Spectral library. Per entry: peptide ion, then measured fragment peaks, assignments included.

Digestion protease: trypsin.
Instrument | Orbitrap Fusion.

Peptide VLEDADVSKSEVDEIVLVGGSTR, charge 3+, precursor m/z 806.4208
158.091	4	y1-NH3
175.119	8	y1
183.114	3	?
183.149	6	?
185.164	47	a2
201.123	6	?
213.159	31	b2
216.133	4	internal SK
245.076	7	internal ED
257.138	6	?
285.134	6	?
358.158	6	internal LED
420.220	21	y4
443.263	5	?
477.240	100	y5
576.309	80	y6
625.284	5	b6-H2O
643.295	9	b6
646.303	6	?
689.392	67	y7
694.333	6	b13 2+
700.316	7	?
706.437	8	?
742.353	7	b7
757.348	5	?
758.850	26	b14 2+
775.341	8	?
788.457	54	y8
901.530	7	?
1002.526	7	?
1145.579	11	?
1460.761	8	y14
1461.762	9	y14 13C
1516.695	16	b14
1517.703	16	b14 13C
Assignment confidence: secure, 99%

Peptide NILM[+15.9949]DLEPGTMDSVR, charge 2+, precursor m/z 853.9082
120.081	8	?
122.081	2	?
129.102	5	?
136.075	4	?
141.102	2	?
147.112	3	?
155.080	2	internal PG
155.118	2	?
157.133	4	?
159.090	3	?
175.118	13	y1
180.101	5	?
185.164	11	?
199.180	4	?
200.138	39	a2
201.123	3	?
213.159	4	?
215.138	4	?
228.133	31	b2
254.147	4	?
261.125	11	internal LM[+15.9949]
280.757	3	?
324.190	3	b3-NH3
341.216	13	b3
361.218	15	y3
376.151	24	internal LM[+15.9949]D
499.220	3	?
603.275	4	b5
699.339	4	b6-NH3
720.397	4	?
727.368	3	?
862.404	100	y8
937.499	4	?
973.433	4	y9-H2O
991.443	22	y9
992.466	9	?
1104.528	18	y10
1219.551	22	y11
1302.595	12	y12-CH4SO
1366.583	4	y12
1367.594	5	y12 13C
1415.661	6	?
Assignment confidence: secure, 99%